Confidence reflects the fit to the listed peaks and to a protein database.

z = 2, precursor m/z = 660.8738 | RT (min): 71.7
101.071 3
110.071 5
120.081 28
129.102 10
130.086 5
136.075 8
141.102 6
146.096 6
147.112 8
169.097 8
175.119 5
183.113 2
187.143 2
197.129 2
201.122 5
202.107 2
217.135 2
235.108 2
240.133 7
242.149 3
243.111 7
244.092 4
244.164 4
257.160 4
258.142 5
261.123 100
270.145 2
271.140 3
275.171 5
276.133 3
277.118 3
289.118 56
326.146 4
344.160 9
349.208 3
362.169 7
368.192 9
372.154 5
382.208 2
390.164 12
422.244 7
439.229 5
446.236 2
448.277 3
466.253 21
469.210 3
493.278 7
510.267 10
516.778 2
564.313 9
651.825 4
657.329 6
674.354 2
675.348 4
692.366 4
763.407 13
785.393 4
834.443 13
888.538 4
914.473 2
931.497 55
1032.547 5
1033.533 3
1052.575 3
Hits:
#1 VGFEEVIVVTTK, 0.90
Elemental formula: C61H101N13O19; Monoisotopic mass: 1319.7337 Da; Precursor mass error: -0.5 ppm; Explained intensity: 11%; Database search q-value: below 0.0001; Source protein: Translation initiation factor eIF2B subunit gamma (Eif2b3, B1AUN2); Residues: 46-57; Protein's organism: Mus musculus
Fragment assignments: imm(F) = 120.081, a2 = 129.102, y1-NH3 = 130.086, y1 = 147.112, y3 = 349.208, y4 = 448.277, y8 = 888.538

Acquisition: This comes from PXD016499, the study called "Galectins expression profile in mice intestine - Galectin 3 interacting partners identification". Source organism: Mus musculus. The sample: strain: C57BL/6; material: jejunum enterocytes. The protease used was trypsin. Spectra were acquired by HCD fragmentation.